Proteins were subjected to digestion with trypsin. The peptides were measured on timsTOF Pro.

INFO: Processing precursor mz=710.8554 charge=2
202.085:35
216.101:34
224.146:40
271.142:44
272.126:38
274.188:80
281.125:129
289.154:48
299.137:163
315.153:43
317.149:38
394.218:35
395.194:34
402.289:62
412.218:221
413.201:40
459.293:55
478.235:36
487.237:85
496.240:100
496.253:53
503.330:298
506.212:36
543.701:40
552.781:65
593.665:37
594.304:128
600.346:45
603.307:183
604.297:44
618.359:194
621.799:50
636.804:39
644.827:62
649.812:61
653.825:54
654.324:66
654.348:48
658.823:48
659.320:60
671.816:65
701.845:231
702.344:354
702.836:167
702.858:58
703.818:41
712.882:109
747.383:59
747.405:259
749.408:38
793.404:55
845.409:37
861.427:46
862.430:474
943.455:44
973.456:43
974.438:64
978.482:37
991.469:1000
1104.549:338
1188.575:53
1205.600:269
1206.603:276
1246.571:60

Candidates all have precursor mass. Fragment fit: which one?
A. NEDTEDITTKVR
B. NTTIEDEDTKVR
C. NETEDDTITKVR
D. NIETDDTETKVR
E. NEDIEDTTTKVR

Option: B; peptide: NTTIEDEDTKVR. The number of matched b and y ions is 5 for A, 16 for B, 5 for C, 5 for D and 5 for E.

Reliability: high
Assigned peaks:
274.188	y2
402.289	y3
503.330	y4
618.359	y5
747.405	y6
862.430	y7
991.469	y8
496.240	y8^2
1104.549	y9
552.781	y9^2
1205.600	y10
603.307	y10^2
653.825	y11^2
216.101	b2
317.149	b3
1246.571	b11
600.346	y5-H2O
845.409	y7-NH3
973.456	y8-H2O
974.438	y8-NH3
487.237	y8-H2O^2
1188.575	y10-NH3
594.304	y10-H2O^2
644.827	y11-H2O^2
299.137	b3-H2O
412.218	b4-H2O
413.201	b4-NH3
289.154	a3
701.845	precursor-H2O^2
702.344	precursor-NH3^2
654.324	y11^2 isotope
1206.603	y10 isotope